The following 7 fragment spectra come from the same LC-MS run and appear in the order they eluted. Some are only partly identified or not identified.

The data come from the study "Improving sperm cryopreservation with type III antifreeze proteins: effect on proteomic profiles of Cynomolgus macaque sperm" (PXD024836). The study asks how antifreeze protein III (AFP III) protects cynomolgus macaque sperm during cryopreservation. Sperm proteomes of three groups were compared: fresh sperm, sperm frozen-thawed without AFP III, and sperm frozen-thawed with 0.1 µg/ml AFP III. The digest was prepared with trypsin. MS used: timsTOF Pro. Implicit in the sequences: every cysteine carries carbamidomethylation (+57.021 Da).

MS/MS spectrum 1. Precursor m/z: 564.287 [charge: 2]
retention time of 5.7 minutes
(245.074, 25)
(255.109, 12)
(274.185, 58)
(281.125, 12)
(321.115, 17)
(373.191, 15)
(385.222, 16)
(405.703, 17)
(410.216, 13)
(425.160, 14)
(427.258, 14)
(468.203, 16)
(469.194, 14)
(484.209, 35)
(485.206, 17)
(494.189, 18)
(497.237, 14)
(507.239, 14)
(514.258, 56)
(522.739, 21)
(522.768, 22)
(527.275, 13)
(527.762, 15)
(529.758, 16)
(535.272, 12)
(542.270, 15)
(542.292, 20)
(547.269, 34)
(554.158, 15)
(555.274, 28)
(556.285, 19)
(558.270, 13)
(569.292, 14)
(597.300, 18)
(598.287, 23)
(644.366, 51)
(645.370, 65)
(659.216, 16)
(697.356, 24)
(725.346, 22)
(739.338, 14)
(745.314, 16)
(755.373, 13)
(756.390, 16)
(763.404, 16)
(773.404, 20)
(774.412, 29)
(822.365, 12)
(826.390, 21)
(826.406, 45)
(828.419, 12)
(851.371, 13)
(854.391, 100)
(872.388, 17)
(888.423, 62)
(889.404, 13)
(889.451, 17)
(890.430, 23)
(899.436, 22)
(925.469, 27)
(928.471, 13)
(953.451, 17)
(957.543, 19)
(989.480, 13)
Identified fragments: 274.185: y2 | 385.222: y3-H2O | 484.209: b4 | 514.258: y4-NH3 | 522.768: y8^2+ | 555.274: precursor-H2O^2+ | 597.300: b5 | 644.366: y5 | 697.356: a6 | 725.346: b6 | 756.390: y6-NH3 | 773.404: y6 | 826.390: a7 | 854.391: b7 | 888.423: y7 | 953.451: b8
Best candidate: T[-18.0106]RDEIQEVR (0.90)
Monoisotopic mass: 1126.5731 Da
Neutral mass: 1126.559 Da
Residues whose order the peaks leave open: none

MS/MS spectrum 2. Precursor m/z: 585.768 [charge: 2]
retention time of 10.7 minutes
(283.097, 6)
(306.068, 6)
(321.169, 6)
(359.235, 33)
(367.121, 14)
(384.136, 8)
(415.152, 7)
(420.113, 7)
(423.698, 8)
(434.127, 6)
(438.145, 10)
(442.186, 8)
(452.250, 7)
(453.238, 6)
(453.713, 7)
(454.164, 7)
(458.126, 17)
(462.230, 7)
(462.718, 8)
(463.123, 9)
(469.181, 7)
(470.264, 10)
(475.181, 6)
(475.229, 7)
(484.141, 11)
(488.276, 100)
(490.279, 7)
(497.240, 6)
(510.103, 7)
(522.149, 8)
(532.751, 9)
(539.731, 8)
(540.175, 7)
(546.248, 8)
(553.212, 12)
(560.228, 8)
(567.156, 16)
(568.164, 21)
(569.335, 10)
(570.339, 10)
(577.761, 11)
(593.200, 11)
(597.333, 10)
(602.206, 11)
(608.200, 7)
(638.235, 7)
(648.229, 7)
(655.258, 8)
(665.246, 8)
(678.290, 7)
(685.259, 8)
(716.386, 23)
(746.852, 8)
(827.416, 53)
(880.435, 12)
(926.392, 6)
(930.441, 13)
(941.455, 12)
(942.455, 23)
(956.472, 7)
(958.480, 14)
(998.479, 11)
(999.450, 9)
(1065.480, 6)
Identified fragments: 359.235: y3 | 462.230: y8-H2O^2+ | 462.718: y8-NH3^2+ | 470.264: y4-H2O | 488.276: y4 | 567.156: b6-NH3 | 569.335: y5-H2O | 665.246: b7-H2O | 716.386: y6 | 827.416: y7 | 941.455: y8 | 998.479: y9
Best candidate: DGGNQ[-17.0265]EVEIAR (0.55); else DGGN[-17.0265]QEVEIAR (0.15); else another sequence or form (0.30)
The peaks do not settle the modification site.
Neutral mass: 1169.521 Da

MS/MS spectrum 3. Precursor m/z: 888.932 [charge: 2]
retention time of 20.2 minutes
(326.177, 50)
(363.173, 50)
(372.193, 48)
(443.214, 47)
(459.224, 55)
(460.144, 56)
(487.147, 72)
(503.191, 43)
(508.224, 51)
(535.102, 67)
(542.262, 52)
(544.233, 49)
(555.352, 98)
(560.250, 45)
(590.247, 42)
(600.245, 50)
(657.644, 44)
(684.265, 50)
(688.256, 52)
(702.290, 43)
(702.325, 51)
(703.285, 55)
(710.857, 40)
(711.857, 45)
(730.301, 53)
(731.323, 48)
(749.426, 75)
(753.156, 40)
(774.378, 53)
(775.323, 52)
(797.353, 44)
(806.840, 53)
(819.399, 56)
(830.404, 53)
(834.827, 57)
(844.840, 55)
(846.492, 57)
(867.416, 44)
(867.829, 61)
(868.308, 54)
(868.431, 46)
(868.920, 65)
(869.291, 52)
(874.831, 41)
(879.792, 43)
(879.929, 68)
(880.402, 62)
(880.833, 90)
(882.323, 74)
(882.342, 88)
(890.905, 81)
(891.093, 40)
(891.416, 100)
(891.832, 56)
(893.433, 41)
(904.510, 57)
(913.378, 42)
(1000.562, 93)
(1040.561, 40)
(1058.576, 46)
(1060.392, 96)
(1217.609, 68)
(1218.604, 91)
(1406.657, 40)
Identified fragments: 326.177: y3-NH3 | 459.224: b4 | 542.262: b5-H2O | 555.352: y5 | 702.290: b6-H2O | 703.285: b6-NH3 | 749.426: y7 | 774.378: y15^2+ | 846.492: y8 | 879.929: precursor-H2O^2+ | 913.378: b9-H2O | 1000.562: y10 | 1040.561: y11-NH3 | 1217.609: y12 | 1218.604: y12 13C
Best candidate: TQQTTCGPGPGHLVPAR (0.55); else another sequence or form (0.45)
Neutral mass: 1775.849 Da

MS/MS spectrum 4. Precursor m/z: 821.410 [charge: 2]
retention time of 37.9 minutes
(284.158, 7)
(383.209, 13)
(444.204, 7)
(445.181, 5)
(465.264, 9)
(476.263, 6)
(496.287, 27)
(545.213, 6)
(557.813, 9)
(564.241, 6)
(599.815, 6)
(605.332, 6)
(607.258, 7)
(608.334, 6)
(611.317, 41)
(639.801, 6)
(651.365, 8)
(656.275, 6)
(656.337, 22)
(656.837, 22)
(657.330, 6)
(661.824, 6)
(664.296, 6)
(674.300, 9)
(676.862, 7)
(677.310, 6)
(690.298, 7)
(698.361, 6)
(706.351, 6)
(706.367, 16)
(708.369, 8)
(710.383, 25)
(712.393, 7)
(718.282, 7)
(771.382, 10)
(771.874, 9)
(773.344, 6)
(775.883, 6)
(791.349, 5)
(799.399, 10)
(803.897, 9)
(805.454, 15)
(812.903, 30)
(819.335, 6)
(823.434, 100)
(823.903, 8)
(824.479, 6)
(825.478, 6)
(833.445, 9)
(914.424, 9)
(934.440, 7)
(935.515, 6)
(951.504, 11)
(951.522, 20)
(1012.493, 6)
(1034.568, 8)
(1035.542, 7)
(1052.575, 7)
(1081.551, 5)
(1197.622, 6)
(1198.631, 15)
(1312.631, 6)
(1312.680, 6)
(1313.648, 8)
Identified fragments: none made
Best candidate: none found
Neutral mass: 1640.805 Da

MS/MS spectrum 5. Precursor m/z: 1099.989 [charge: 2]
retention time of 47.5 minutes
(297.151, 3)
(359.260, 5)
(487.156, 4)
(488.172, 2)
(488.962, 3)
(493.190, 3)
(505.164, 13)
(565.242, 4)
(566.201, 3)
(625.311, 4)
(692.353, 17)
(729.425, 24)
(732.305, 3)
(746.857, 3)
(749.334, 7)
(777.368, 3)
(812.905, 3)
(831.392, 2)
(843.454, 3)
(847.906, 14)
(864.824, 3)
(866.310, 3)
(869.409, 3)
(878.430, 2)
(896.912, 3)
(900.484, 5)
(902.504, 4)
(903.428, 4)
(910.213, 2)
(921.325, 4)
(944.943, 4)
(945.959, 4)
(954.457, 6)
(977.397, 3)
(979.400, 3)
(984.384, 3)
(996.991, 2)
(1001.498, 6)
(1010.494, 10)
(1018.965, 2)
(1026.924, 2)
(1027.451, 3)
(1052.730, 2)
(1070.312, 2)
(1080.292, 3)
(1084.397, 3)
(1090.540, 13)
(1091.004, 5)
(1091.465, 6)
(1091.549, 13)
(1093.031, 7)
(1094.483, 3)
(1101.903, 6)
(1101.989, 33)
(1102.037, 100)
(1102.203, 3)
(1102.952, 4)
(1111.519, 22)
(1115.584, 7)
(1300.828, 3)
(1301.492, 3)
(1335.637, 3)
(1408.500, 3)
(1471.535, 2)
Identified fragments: 359.260: y3 | 487.156: b5-H2O | 505.164: b5 | 729.425: y6 | 843.454: y7 | 847.906: y15^2+ | 896.912: y16-NH3^2+ | 900.484: y8 | 921.325: b9 | 1018.965: y18-H2O^2+ | 1084.397: b10 | 1091.465: precursor-NH3^2+ | 1115.584: y10 | 1335.637: y12
Best candidate: SGMNDPDFGYSQGNPCILVK (0.90)
Monoisotopic mass: 2197.9772 Da
Neutral mass: 2197.963 Da
Termini: one end was not made by the enzyme
Residues whose order the peaks leave open: S1-D5, P6-F8, S11-Q12, P15-I17, L18-K20

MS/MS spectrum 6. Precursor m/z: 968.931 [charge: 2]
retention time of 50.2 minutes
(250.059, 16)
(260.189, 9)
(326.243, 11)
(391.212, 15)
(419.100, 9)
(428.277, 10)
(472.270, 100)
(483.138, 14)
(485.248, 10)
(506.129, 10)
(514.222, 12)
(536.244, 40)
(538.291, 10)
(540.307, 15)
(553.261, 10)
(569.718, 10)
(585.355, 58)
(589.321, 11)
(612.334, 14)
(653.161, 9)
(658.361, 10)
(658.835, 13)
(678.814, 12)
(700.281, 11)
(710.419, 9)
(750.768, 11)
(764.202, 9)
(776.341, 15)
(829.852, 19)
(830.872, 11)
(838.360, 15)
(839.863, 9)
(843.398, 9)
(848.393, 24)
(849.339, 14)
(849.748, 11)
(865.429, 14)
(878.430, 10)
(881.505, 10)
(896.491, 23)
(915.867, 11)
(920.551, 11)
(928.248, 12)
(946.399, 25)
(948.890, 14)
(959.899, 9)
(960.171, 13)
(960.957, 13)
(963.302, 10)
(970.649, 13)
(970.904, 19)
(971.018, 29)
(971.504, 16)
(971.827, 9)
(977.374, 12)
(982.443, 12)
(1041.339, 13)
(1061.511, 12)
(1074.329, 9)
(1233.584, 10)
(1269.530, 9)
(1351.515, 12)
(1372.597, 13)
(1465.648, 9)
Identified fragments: none made
Best candidate: no reliable match
Neutral mass: 1935.847 Da

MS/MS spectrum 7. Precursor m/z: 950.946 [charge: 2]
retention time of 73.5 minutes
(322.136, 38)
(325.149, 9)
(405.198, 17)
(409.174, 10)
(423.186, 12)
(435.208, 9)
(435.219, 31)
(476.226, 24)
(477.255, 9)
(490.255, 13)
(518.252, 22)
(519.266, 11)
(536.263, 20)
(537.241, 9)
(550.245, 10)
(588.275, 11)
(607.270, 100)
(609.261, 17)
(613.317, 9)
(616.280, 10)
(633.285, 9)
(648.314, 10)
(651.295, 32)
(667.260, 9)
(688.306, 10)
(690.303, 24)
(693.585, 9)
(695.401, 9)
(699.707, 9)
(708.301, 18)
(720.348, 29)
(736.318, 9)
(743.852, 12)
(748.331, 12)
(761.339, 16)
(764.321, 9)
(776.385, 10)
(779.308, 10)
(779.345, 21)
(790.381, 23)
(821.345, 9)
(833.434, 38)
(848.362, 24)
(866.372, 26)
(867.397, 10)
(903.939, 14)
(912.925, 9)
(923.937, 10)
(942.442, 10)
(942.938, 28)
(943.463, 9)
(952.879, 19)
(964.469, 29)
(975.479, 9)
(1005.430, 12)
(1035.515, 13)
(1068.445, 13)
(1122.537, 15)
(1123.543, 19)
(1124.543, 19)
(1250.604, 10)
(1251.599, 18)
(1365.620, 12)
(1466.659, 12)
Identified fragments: 322.136: b3 | 405.198: y3 | 435.219: b4 | 476.226: y4 | 518.252: b5-H2O | 536.263: b5 | 588.275: y11-H2O^2+ | 607.270: y5 | 633.285: b6-H2O | 651.295: b6 | 690.303: b7-H2O | 708.301: b7 | 720.348: y6 | 761.339: b8-H2O | 779.345: b8 | 790.381: y15^2+ | 833.434: y7 | 848.362: b9-H2O | 866.372: b9 | 942.442: precursor-NH3^2+ | 964.469: y8 | 1035.515: y9 | 1068.445: b11 | 1122.537: y10 | 1123.543: y10 13C | 1124.543: y10 13C2 | 1250.604: y12 | 1365.620: y13 | 1466.659: y14
Best candidate: SSFLTDGASAMLIMAEEK (0.99)
Monoisotopic mass: 1899.8958 Da
Neutral mass: 1899.877 Da
Termini: one end was not made by the enzyme
Residues whose order the peaks leave open: S1-F3, E16-K18